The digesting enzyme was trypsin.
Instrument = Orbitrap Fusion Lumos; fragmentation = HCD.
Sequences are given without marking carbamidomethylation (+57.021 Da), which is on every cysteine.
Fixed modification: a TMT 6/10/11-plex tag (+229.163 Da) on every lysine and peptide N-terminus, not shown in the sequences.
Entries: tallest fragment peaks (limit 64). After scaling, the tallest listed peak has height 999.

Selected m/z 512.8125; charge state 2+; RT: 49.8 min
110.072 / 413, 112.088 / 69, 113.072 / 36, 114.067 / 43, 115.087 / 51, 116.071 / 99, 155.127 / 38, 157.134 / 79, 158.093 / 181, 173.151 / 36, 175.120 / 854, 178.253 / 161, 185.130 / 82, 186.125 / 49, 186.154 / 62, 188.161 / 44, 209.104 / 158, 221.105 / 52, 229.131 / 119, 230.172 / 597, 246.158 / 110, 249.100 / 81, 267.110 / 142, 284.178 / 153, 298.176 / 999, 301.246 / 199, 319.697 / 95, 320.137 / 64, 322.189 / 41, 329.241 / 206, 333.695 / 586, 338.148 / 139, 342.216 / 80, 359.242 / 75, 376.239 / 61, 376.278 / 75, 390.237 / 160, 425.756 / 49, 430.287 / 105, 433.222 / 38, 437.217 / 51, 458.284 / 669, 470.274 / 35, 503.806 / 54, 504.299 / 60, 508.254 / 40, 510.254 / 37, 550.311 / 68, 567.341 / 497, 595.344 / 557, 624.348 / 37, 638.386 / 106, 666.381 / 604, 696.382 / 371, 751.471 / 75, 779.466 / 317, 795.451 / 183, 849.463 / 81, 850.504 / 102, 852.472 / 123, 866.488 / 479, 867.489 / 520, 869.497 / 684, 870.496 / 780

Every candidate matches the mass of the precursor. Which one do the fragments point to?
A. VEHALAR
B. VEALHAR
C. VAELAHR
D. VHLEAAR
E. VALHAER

A fits best.

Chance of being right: 0.99
Interpreted peaks:
110.072	immonium H
112.088	immonium R-NH3
157.134	int AL-CO
158.093	y1-NH3
175.120	y1
185.130	int AL
209.104	int HA
229.131	y2-NH3
230.172	whole tag
246.158	y2
249.100	int EH-H2O
267.110	int EH
301.246	a1
320.137	int EHA-H2O
322.189	int HAL
329.241	b1
333.695	b4²⁺
338.148	int EHA
342.216	y3-NH3
359.242	y3
390.237	b5²⁺
425.756	b6²⁺
430.287	a2
458.284	b2
503.806	p-H2O²⁺
504.299	p-NH3²⁺
550.311	y5-NH3
567.341	y5
595.344	b3
638.386	a4
666.381	b4
696.382	y6
751.471	a5
779.466	b5
850.504	b6